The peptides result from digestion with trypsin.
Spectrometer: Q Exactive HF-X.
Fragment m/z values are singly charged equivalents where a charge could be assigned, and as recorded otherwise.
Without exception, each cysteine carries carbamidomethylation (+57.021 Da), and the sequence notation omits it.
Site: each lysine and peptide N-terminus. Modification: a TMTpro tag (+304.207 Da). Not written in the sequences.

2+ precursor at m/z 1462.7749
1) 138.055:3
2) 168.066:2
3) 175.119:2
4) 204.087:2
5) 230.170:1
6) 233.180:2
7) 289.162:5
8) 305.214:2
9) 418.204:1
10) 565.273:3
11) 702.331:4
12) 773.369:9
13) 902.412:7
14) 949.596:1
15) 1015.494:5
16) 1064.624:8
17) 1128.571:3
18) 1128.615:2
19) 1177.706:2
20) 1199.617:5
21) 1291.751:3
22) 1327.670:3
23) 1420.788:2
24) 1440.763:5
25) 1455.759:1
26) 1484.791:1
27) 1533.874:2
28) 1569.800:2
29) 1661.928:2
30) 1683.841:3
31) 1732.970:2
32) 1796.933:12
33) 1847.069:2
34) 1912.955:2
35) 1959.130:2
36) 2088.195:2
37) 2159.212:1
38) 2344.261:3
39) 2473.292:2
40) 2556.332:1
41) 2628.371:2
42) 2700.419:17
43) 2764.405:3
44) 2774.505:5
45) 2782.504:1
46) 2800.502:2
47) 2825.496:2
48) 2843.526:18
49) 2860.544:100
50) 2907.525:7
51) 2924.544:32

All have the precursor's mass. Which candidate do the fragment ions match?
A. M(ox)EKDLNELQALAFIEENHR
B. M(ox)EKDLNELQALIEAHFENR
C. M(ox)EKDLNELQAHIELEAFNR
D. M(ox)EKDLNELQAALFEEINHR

Choose B, M(ox)EKDLNELQALIEAHFENR. The b and y ions that match come to 14 for A, 18 for B, 13 for C and 13 for D.

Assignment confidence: 99%
Peak labels:
2924.54: parent
773.37: y6
1064.62: b4-CH4SO
902.41: y7
1440.76: y12
1015.49: y8
1199.62: y10
289.16: y2
702.33: y5
1327.67: y11
1128.57: y9
1683.84: y14
565.27: y4
2344.26: y17
1291.75: b6-CH4SO
1732.97: b10-CH4SO
1569.80: y13
1420.79: b7-CH4SO
175.12: y1
305.21: cleaved tag
1533.87: b8-CH4SO
2088.20: b13-CH4SO
1661.93: b9-CH4SO
1177.71: b5-CH4SO
2473.29: y18
1959.13: b12-CH4SO
1128.62: b4
2159.21: b14-CH4SO
418.20: y3
949.60: b3-CH4SO
1484.79: b7